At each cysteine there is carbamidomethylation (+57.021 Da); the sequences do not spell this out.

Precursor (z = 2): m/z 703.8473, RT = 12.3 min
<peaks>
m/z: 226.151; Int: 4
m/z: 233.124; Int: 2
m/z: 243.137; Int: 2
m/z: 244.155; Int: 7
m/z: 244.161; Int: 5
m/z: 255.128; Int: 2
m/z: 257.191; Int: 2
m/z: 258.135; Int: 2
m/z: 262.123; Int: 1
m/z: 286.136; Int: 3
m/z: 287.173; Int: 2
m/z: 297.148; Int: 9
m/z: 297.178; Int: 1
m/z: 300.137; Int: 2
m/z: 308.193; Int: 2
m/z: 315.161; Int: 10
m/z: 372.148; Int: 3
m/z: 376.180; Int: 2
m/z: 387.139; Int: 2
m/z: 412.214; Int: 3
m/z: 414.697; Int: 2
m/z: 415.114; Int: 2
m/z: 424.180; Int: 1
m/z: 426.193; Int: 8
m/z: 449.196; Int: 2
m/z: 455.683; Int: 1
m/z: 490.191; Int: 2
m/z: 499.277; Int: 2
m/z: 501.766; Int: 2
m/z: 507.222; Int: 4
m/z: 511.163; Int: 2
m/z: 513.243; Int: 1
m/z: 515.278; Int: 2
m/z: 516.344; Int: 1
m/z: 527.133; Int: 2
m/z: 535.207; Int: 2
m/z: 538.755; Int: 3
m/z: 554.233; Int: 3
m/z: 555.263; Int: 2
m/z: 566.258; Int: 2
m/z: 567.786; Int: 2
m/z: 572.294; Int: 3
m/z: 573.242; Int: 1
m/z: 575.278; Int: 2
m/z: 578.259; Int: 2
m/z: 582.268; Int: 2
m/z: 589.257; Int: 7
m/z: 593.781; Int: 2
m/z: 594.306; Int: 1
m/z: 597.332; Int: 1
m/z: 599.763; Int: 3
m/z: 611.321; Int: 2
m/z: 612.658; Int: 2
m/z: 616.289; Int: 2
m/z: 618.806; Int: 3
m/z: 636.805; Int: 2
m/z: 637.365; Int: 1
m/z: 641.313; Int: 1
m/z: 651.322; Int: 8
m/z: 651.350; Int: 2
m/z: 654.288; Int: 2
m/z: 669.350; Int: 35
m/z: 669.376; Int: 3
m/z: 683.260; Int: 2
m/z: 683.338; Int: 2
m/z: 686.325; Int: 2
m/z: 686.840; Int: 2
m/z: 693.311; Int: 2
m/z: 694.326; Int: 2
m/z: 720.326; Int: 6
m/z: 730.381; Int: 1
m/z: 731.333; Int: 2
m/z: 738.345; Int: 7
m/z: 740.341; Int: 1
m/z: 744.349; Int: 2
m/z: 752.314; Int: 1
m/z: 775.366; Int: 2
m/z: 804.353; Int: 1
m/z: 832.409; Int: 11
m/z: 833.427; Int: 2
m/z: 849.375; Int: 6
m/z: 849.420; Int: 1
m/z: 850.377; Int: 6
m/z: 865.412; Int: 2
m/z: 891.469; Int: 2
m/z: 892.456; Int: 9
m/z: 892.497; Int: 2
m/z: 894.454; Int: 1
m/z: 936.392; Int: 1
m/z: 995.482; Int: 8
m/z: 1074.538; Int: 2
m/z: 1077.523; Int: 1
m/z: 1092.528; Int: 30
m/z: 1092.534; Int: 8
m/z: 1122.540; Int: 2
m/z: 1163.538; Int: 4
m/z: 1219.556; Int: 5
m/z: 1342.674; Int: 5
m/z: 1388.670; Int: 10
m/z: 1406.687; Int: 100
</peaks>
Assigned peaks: y2 = 244.161, a3 = 287.173, b3-18 = 297.148, b3 = 315.161, b4 = 412.214, int. PYY = 424.180, int. PVND = 426.193, y5-17 = 555.263, y5 = 572.294, b5 = 575.278, b10^2 = 582.268, y6-18 = 651.350, y6 = 669.350, b6-18 = 720.326, b6 = 738.345, y7 = 832.409, y8 = 995.482, y9-18 = 1074.538, y9 = 1092.534, b10 = 1163.538, precursor = 1406.687
Plausible peptides:
  GKEPYYPVNDPK | very strong, 99%
Modifications: none; Monoisotopic mass: 1405.6878 Da; Backbone bonds with an ion: 6 of 11; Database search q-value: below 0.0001; Measured neutral mass: 1405.680 Da; Stretches of unproven order: G1-E3, V8-D10, P11-K12

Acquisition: The protein sample was treated with trypsin for digestion.